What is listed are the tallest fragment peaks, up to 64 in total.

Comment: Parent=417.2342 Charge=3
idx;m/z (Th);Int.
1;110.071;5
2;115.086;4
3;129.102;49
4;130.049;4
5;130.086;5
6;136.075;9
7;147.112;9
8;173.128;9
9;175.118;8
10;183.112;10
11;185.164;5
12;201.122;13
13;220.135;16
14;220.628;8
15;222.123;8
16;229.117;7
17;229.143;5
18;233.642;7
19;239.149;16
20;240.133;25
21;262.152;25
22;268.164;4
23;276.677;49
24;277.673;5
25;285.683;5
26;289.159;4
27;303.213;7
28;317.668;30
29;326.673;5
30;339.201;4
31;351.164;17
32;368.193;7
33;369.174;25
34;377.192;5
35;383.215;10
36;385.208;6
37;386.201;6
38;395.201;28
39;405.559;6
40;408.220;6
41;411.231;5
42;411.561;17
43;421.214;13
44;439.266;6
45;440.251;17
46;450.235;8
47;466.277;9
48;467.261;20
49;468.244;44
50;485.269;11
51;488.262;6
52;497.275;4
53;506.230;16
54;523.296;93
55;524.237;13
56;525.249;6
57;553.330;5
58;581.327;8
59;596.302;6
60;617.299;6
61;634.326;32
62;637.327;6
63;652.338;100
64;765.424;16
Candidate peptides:
1) QKEVIEGYRK: 99%
Modifications: none; Theoretical neutral mass: 1248.6826 Da; Error: -1.5 ppm; Matched intensity: 68%; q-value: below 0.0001; Organism: Homo sapiens; Precursor neutral mass: 1248.681 Da; Order not shown by the fragments: Q1-K2
Identified fragments:
652.338 → y5+
523.296 → y4+
129.102 → y1-H2O+
468.244 → b4-NH3+
634.326 → y5-H2O+
317.668 → y5-H2O++
240.133 → b2-NH3+
369.174 → b3-NH3+
262.152 → y4++
467.261 → b4-H2O+
411.561 → prec-NH3+++
506.230 → internal-EGYR
239.149 → b2-H2O+
765.424 → y6+
201.122 → internal-EV-CO
485.269 → b4+
383.215 → y6++
136.075 → Y immonium
147.112 → y1+
466.277 → y3+
581.327 → b5-NH3+
303.213 → y2+
233.642 → y3++
368.193 → b3-H2O+
229.117 → internal-EV
488.262 → y8-H2O++
386.201 → b3+
130.086 → y1-NH3+
411.231 → prec-H2O+++
326.673 → y5++
377.192 → internal-GYR
497.275 → y8++

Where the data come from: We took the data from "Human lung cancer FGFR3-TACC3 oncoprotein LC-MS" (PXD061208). organism=Homo sapiens. The study looks for interaction partners that may mediate oncogenesis driven by the FGFR3-TACC3 fusion in lung cancer. FLAG immunoprecipitates from A549 cells expressing FGFR3 or one of two FGFR3-TACC3 fusion variants (FTS, FTL) were analysed by label-free quantitative proteomics. Conditions of this sample: strain: A549; material: cell lysate immunoprecipitate; extract: anti-FLAG immunoprecipitation. Proteolysis was carried out with trypsin. How were the spectra acquired? On Orbitrap Exploris 480, using HCD.